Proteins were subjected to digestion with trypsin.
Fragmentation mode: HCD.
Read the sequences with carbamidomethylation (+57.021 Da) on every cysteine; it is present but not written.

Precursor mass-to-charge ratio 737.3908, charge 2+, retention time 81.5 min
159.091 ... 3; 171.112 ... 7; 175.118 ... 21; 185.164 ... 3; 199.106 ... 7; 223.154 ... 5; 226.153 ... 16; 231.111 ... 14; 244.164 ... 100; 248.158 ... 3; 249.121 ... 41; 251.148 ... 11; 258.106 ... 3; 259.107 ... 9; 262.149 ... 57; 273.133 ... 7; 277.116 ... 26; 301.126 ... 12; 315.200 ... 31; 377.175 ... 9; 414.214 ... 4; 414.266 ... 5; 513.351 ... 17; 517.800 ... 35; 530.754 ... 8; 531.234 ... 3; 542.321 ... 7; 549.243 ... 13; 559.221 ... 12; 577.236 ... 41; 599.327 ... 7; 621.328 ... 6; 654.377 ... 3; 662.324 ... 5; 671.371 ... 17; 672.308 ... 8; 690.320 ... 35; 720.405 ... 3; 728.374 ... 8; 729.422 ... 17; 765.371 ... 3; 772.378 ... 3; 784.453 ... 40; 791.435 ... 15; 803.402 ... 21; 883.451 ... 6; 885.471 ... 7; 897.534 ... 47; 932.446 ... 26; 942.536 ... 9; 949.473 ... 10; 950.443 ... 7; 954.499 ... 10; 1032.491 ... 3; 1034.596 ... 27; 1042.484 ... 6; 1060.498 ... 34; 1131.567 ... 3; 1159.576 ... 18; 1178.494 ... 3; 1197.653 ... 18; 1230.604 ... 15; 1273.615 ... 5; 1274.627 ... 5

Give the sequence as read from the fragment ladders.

Precursor record: m/z 737.3908 | charge 2+ | neutral mass 1472.767 Da.

y fragments, read from the C-terminus, starting with one water and one proton (19.018):
y2 244.164: +225.146 = a gap that could be K + P
y3 315.200: +71.036 = A
y4 414.266: +99.066 = V
y5 542.321: +128.055 = Q
y6 671.371: +129.050 = E
y7 784.453: +113.082 = L/I
y8 897.534: +113.081 = L/I
y9 1034.596: +137.062 = H
y10 1197.653: +163.057 = Y
Delta mass, final y ion to intact peptide (MH+): 276.12 = a gap that could be E + F

The b series goes from the N-terminus, and its starting value is a proton (1.007):
b2 277.116: +276.109 = a gap that could be E + F
b4 577.236: +300.120 = a gap that could be H + Y, or N + W
b5 690.320: +113.084 = L/I
b6 803.402: +113.082 = L/I
b7 932.446: +129.044 = E
b8 1060.498: +128.052 = Q
b9 1159.576: +99.078 = V
b10 1230.604: +71.028 = A
Mass difference, last b ion to MH+ minus H2O: 225.16 = a gap that could be K + P

That gives [gap 276.109]YHLLEQVA[gap 225.146]; these steps do not settle the rest. L stands for leucine or isoleucine, which have the same mass.

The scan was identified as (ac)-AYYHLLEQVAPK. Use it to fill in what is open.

276.109 Da is (ac)-AY, whose residues add up to 276.111.
225.146 Da is PK, whose residues add up to 225.148.
Calculated mass 1472.766 Da; observed 1472.767 Da.

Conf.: high
Peak assignments: 244.16 -> y2; 315.20 -> y3; 414.27 -> y4; 542.32 -> y5; 671.37 -> y6; 784.45 -> y7; 897.53 -> y8; 1034.60 -> y9; 517.80 -> y9^2+; 1197.65 -> y10; 599.33 -> y10^2+; 277.12 -> b2; 577.24 -> b4; 690.32 -> b5; 803.40 -> b6; 932.45 -> b7; 1060.50 -> b8; 530.75 -> b8^2+; 1159.58 -> b9; 1230.60 -> b10; 226.15 -> y2-H2O; 259.11 -> b2-H2O; 559.22 -> b4-H2O; 672.31 -> b5-H2O; 1042.48 -> b8-H2O; 249.12 -> a2; 549.24 -> a4; 662.32 -> a5; 1131.57 -> a9; 728.37 -> p-H2O^2+; 171.11 -> int(VA); 223.15 -> int(HL-CO); 251.15 -> int(HL); 258.11 -> int(EQ); 273.13 -> int(YH-CO); 301.13 -> int(YH)